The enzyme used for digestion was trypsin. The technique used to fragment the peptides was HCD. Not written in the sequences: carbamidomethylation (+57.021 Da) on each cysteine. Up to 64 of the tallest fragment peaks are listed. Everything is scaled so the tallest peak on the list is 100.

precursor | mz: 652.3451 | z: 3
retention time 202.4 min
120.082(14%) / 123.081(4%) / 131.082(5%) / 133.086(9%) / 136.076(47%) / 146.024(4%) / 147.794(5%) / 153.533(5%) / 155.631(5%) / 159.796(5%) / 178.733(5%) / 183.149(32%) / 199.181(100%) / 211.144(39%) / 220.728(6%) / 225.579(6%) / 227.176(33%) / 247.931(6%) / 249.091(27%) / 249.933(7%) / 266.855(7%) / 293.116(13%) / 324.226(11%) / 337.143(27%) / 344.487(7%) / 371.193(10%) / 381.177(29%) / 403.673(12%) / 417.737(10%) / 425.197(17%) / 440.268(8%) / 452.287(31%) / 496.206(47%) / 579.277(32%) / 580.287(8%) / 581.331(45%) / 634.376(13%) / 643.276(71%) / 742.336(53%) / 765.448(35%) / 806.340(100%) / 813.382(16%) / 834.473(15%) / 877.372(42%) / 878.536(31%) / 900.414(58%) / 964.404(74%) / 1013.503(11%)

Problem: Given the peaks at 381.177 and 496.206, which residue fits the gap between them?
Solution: Subtraction gives 115.029, which matches the residue mass of aspartate (D) (115.027).

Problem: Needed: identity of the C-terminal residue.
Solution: K = lysine.

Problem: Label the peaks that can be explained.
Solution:
- 381.177: y3
- 496.206: y4
- 643.276: y5
- 806.340: y6
- 403.673: y6(2+)
- 877.372: y7
- 964.404: y8
- 227.176: b2
- 324.226: b3
- 878.536: b8
- 579.277: y5-CH4SO
- 742.336: y6-CH4SO
- 813.382: y7-CH4SO
- 900.414: y8-CH4SO
- 199.181: a2
- 183.149: LP-CO internal
- 211.144: LP internal
- 371.193: LQE internal
- 452.287: PLLQ internal
- 581.331: PLLQE internal
- 120.082: immonium F
- 136.076: immonium Y

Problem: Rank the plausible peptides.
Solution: LLPLLQEALSAYFDSM[+15.9949]K, 99%

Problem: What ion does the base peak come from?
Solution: m/z 199.181: a2, the first 2 residues (LL), charge 1+, minus CO.